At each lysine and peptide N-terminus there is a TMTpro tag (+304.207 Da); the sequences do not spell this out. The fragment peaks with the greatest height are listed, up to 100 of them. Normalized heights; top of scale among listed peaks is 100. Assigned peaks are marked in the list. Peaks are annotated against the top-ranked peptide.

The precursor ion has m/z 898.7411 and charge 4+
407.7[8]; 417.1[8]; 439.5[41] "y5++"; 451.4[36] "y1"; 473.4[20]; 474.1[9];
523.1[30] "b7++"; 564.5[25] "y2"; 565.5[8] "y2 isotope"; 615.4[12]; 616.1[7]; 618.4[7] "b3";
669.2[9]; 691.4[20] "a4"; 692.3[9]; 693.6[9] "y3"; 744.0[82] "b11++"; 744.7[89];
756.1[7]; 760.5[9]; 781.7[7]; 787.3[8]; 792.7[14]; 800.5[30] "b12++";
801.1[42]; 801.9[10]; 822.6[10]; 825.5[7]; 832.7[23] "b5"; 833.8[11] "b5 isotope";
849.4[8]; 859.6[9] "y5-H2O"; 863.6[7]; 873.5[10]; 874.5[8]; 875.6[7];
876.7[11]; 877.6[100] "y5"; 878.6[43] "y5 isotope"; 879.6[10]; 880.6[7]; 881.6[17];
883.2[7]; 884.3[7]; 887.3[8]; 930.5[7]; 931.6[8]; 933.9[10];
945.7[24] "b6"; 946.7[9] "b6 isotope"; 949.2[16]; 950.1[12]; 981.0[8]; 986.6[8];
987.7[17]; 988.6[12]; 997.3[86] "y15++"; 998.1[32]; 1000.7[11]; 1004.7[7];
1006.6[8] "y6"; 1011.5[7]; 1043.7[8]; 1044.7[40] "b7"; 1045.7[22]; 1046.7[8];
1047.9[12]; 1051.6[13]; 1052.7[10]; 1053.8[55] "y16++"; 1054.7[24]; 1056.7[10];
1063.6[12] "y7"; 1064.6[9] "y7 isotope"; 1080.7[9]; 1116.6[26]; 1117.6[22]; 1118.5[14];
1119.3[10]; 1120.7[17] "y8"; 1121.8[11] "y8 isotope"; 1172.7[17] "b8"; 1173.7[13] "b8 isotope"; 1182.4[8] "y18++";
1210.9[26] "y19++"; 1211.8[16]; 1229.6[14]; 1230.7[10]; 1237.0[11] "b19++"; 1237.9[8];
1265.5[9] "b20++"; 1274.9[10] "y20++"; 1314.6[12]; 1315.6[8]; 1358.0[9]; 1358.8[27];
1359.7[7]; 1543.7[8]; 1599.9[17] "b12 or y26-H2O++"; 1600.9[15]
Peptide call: AEITLLVQGQELPEFWEALGGEPSEIK
Chance of being right: 0.99
Calculated monoisotopic mass: 3590.9369 Da; Error: -0.4 ppm; Matched intensity: 50%; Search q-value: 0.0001; Protein's organism: Homo sapiens; Precursor neutral mass: 3590.935 Da; Order taken from the database: A1-I3, T4-L5, Q10-E11, P13-L19, P23-S24

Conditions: The origin of the sample is Homo sapiens. Conditions of this sample: strain: HEK293T; material: cultured cells; extract: AHA-labelled newly synthesized proteins, streptavidin enrichment. The peptides result from digestion with trypsin. Acquired on Orbitrap Fusion Lumos with CID. Fragment m/z values are accurate only to about 0.5.